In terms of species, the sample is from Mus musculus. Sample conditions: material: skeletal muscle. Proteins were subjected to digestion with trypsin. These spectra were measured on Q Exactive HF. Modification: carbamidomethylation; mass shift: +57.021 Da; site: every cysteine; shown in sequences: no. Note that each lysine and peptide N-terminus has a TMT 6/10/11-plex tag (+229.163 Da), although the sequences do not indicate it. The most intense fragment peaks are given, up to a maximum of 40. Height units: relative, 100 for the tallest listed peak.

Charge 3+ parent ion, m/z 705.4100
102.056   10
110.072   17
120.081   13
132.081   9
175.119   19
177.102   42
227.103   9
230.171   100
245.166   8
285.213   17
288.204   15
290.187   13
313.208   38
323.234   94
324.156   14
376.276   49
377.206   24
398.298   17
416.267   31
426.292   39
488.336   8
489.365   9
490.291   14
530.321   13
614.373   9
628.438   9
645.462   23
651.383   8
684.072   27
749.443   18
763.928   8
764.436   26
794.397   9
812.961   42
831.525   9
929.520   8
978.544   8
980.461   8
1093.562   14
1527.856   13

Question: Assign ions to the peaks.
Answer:
y1 +K 376.276
y3 +LR 645.462
y3++ 323.234
y5 +AD 831.525
y5++ 416.267
y7++ +LD 530.321
y9++ +IE 651.383
y11 +PE 1527.856
y11++ 764.436
y12++ +P 812.961
b1 +M(ox) 377.206
b2 +L 490.291
y3-NH3 628.438
y6-NH3 929.520
b2-CH4SO 426.292
b5-CH4SO 749.443
p-CH4SO+++ 684.072
internal PE 227.103
internal PPE 324.156
immonium E 102.056
tag ion 230.171

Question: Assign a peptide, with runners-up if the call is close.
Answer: M(ox)LPPEIELDADLRK - 90%